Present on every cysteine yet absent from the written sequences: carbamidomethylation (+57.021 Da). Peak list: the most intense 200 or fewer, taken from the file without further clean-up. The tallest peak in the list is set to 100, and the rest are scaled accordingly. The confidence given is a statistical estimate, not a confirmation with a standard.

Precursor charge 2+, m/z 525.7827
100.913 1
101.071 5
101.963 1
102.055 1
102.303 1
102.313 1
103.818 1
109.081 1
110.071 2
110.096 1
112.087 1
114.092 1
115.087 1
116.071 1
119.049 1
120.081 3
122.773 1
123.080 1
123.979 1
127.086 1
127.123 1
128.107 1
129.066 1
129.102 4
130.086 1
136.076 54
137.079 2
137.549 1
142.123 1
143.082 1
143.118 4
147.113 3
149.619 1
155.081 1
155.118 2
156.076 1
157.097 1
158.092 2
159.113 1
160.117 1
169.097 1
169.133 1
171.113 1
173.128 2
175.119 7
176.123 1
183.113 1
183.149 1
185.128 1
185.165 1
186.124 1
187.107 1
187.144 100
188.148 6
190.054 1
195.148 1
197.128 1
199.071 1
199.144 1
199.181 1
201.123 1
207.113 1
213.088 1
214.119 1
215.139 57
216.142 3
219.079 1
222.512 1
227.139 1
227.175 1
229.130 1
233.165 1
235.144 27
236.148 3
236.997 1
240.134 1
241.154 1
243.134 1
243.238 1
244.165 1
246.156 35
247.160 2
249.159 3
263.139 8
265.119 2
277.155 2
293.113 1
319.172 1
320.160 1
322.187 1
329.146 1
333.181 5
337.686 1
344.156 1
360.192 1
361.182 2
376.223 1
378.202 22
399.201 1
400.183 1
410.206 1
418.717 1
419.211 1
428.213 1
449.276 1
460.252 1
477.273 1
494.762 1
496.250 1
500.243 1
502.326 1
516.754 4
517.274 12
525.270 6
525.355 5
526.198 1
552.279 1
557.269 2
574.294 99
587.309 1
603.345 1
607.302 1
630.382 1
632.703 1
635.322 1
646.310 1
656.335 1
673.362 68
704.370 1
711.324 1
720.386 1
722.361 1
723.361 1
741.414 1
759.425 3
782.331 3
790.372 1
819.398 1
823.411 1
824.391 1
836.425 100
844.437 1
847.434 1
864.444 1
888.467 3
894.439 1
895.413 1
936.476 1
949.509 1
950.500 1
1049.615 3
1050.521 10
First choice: TLYVGGVDAR (99%)
Modified residues: none | Matched intensity: 84% | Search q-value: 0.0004 | Measured neutral mass: 1049.551 Da
Peak annotations:
y8+ 836.425
a2+ 187.144
y6+ 574.294
y7+ 673.362
b2+ 215.139
imm. Y 136.076
y2+ 246.156
int(YV-CO) 235.144
b3+ 378.202
y5+ 517.274
int(YV) 263.139
y1+ 175.119
a2+ 13C 188.148
int(VG-CO) 129.102
b2+ 13C 216.142
int(LY-CO) 249.159
int(YV-CO) 13C 236.148
imm. Y 13C 137.079
y2+ 13C 247.160
y3+ 361.182
int(LY) 277.155
y1-NH3+ 158.092
y6-NH3+ 557.269
y2-NH3+ 229.130
y4+ 460.252
y8++ 418.717
a4+ 449.276
y8-NH3+ 819.398
int(LYV) 376.223
imm. R-NH3 112.087
y3-NH3+ 344.156
b3-H2O+ 360.192
y9+ 949.509
b4+ 477.273
int(YVG) 320.160
y7-NH3+ 656.335
int(VGG) 214.119
int(GGVD) 329.146
int(VG) 157.097
y5-NH3+ 500.243
y8-NH3++ 410.206
y1+ 13C 176.123
b2-H2O+ 197.128

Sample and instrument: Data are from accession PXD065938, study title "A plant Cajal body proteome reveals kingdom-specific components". The sample was taken from Nicotiana benthamiana. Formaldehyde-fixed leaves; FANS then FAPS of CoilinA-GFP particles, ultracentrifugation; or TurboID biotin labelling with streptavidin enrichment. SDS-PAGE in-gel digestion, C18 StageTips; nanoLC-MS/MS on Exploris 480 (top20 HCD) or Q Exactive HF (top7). Recorded for this sample: material: leaf nuclear fractions and isolated Cajal bodies; extract: fluorescence-activated sorted nuclei and particles, crosslink reversed; method: label-free, Orbitrap Exploris 480, top20 HCD; pooled peak list. The digest was prepared with trypsin. Peaks come from MaxQuant's processed lists, in which most multiply charged fragments are given as 1+.